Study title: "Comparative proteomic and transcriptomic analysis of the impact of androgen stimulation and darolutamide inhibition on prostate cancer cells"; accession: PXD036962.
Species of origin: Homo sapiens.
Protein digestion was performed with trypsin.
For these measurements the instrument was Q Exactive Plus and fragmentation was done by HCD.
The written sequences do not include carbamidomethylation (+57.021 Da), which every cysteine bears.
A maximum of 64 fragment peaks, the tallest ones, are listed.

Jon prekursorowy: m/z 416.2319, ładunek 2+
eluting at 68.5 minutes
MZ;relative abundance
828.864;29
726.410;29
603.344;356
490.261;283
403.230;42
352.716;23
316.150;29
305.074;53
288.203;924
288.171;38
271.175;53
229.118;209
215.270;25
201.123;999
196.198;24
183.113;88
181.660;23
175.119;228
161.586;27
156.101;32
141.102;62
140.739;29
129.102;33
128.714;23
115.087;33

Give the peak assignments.
175.119	y1
201.123	a2
229.118	b2
271.175	y2-NH3
288.203	y2
316.150	internal LSD
403.230	y3
490.261	y4
603.344	y5

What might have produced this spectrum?
DLLSDLR
Certainty: high, 98%

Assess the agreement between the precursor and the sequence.
Since the calculated m/z is 416.2322, the error works out to -0.6 ppm.